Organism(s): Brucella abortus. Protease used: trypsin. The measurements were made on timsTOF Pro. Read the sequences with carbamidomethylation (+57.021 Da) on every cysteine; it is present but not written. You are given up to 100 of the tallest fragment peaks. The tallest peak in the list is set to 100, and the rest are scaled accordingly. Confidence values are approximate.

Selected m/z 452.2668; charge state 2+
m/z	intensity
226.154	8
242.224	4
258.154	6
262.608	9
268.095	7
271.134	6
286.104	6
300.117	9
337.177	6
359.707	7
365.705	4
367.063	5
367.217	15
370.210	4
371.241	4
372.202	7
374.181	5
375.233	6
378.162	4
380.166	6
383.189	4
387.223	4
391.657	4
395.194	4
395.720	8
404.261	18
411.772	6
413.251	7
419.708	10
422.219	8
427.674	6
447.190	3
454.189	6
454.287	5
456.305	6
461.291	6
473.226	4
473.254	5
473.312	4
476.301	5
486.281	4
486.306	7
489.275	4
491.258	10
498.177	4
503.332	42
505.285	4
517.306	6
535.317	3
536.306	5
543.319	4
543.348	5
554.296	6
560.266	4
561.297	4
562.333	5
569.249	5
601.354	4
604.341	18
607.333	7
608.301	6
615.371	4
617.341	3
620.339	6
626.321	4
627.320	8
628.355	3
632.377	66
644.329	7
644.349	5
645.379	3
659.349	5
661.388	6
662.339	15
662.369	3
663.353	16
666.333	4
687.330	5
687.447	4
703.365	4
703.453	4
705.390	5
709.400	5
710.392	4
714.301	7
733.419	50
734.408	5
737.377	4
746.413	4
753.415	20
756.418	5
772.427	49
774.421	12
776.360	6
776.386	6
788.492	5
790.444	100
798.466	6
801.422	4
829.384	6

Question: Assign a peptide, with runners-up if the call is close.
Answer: IGTEVTRK
ID confidence: 0.98
Other contenders: none

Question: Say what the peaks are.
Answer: 258.15 = internal TR | 367.22 = y6(2+) | 370.21 = b7-18(2+) | 383.19 = b4-18 | 395.72 = y7(2+) | 404.26 = y3 | 486.31 = y4-17 | 503.33 = y4 | 632.38 = y5 | 733.42 = y6 | 772.43 = y7-18 | 790.44 = y7

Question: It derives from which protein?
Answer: D-3-phosphoglycerate dehydrogenase (serA-2, Q577L4), residues 305 to 312.